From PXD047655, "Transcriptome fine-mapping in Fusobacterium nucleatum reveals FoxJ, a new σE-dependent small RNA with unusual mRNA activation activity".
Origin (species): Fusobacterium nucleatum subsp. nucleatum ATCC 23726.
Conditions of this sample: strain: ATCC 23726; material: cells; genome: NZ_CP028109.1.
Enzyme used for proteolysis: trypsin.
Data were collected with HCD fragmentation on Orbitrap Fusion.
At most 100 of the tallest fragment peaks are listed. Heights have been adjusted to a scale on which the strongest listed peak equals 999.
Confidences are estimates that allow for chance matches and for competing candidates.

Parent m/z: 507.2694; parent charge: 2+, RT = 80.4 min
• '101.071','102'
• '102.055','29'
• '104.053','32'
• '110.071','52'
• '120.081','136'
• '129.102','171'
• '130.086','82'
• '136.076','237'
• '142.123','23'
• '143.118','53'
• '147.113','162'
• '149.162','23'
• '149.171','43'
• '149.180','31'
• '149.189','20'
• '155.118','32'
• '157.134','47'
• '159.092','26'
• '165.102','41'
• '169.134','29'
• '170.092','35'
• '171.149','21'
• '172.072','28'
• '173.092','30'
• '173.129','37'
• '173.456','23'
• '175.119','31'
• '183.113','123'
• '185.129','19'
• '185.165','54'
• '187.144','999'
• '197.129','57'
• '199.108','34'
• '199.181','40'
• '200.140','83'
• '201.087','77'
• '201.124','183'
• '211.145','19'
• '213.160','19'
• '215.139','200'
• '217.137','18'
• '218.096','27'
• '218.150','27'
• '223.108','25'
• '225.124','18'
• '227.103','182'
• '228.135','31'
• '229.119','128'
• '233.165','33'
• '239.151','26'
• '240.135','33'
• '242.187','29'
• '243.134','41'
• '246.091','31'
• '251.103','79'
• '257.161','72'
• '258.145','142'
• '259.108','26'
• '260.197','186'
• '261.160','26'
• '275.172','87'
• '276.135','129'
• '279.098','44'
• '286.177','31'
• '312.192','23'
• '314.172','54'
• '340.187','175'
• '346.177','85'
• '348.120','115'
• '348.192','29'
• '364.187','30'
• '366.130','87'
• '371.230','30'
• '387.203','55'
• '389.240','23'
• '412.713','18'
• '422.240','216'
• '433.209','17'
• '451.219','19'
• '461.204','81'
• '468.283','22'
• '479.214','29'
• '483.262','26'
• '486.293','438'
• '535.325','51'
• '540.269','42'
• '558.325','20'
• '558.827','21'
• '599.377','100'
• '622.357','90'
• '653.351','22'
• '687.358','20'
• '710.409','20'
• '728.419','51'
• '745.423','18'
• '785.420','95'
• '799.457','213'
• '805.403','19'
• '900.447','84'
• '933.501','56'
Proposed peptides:
- IDYSIFQK, 99%
Calculated mass: 1012.5229 Da; Precursor mass error: +1.3 ppm; Explained intensity: 33%; From protein: L,D-transpeptidase catalytic domain protein (HMPREF0397_0575, D5RBJ0); Position in protein: 60-67; Order taken from the database: none
Matched peaks:
m/z 136.076: immonium Y
m/z 422.240: y3
m/z 201.124: a2
m/z 129.102: y1-H2O
m/z 147.113: y1
m/z 258.145: y2-NH3
m/z 120.081: immonium F
m/z 229.119: b2
m/z 348.120: int DYS-H2O
m/z 101.071: immonium Q
m/z 785.420: y6
m/z 622.357: y5
m/z 275.172: y2
m/z 366.130: int DYS
m/z 900.447: y7
m/z 130.086: y1-NH3
m/z 461.204: b4-H2O
m/z 257.161: y2-H2O
m/z 535.325: y4
m/z 364.187: a3
m/z 348.192: int SIF
m/z 479.214: b4
m/z 451.219: a4